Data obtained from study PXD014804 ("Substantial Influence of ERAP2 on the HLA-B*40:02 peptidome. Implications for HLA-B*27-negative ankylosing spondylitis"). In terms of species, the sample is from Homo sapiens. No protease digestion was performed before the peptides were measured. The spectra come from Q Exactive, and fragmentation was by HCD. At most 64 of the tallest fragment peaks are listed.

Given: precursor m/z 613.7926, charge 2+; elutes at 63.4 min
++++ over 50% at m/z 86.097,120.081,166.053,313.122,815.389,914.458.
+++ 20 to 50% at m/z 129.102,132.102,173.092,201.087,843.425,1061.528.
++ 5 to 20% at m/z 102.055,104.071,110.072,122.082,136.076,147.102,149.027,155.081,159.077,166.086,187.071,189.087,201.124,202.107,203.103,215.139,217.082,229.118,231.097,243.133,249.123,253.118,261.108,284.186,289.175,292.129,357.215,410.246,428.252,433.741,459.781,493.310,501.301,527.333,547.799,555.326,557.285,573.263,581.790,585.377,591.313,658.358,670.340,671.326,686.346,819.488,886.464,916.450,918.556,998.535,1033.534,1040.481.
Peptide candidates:
#1 SEREAIEVFM[Oxidation] (confident, 99%)
Modified residues: oxidation on M10
Molecular formula: C52H83N13O19S
Calculated monoisotopic mass: 1225.5649 Da
Mass error: +4.7 ppm
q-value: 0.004
Order taken from the database: S1-E2, R3-A5
Annotated peaks:
- 86.097: imm. L/I
- 102.055: imm. E
- 120.081: imm. F
- 166.053: y1
- 173.092: int EA-CO
- 189.087: a2
- 201.087: int EA
- 201.124: int EV-CO
- 215.139: int IE-CO
- 217.082: b2
- 229.118: int EV
- 243.133: int IE
- 249.123: y2-CH4SO
- 313.122: y2
- 573.263: b5
- 581.790: parent-CH4SO²⁺
- 686.346: b6
- 815.389: b7
- 886.464: a8
- 914.458: b8
- 1033.534: a9
- 1061.528: b9